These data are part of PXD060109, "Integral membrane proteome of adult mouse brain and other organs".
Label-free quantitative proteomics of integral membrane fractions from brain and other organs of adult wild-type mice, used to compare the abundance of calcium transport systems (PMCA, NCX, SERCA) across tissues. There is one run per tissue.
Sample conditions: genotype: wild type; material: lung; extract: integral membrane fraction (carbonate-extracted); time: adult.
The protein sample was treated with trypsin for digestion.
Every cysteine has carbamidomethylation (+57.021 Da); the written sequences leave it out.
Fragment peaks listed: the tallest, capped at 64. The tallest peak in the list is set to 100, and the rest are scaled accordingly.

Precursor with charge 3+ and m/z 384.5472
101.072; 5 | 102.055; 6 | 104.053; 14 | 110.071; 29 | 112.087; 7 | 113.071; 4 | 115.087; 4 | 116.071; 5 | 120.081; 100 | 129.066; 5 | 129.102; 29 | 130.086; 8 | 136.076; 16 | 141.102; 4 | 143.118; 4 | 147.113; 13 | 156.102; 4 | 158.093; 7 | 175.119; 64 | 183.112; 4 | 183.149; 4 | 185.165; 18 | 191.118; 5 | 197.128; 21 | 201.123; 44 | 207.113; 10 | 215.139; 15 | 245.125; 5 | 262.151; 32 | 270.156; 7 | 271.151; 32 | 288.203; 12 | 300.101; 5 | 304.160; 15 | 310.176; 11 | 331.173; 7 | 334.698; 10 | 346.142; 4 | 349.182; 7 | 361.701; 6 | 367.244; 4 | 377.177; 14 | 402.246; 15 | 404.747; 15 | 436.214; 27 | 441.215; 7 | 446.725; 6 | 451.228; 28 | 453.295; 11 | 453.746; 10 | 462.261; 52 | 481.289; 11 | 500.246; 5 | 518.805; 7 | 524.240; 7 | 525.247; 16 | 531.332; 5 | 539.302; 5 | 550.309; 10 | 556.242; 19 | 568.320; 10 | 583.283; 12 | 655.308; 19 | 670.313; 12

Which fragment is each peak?
| m/z | ion |
|---|---|
| 175.119 | y1 |
| 288.203 | y2 |
| 402.246 | y3 |
| 539.302 | y4 |
| 270.156 | y4²⁺ |
| 404.747 | y6²⁺ |
| 462.261 | y7²⁺ |
| 518.805 | y8²⁺ |
| 500.246 | b4 |
| 158.093 | y1-NH3 |
| 453.746 | y7-NH3²⁺ |
| 201.123 | a2 |
| 110.071 | Imm-H |
| 112.087 | Imm-R-NH3 |

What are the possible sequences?
- DIDRLHNLR | 0.99

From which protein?
Dedicator of cytokinesis protein 1 (Dock1, Q8BUR4), residues 271 to 279.

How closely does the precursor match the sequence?
Theoretical m/z 384.5475; mass error -0.8 ppm.

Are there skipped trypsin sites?
The number of missed sites is 1: after R4.

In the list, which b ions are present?
b4.